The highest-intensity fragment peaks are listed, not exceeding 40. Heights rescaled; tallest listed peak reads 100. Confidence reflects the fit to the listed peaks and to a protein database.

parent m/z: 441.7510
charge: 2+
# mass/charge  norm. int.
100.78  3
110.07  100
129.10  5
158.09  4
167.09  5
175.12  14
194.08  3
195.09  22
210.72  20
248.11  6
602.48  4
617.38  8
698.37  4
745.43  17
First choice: HGAPVFVR
Estimated confidence: 98%
Precursor error: +0.3 ppm; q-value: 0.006; Stretches of unproven order: P4-V7
Assigned peaks:
immonium H: 110.07
y1-NH3: 158.09
a2: 167.09
y1: 175.12
b2: 195.09
b3-H2O: 248.11
y5: 617.38
y7: 745.43

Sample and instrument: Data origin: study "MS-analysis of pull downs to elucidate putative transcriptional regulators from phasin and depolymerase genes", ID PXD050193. The sample under study is from Cupriavidus necator H16. Biotinylated promoter DNA on streptavidin magnetic beads pulled down proteins from French-press lysates. Eluates were separated by SDS-PAGE, then in-gel reduced, alkylated and trypsin-digested, and desalted on C18 StageTips. Analysis used a 50 cm C18 nanoLC column on a Q Exactive HF, DDA top10 HCD. The sample: strain: Re2058/pCB113 (derived from H16); material: promoter pull-down eluate from crude protein extract; medium: mineral salts medium with canola oil and urea; treatment: promoter DNA pull-down. Peptides were produced with trypsin as the protease. Acquisition instrument: Q Exactive HF. Fragment peaks have been charge-reduced to 1+ wherever their charge could be determined.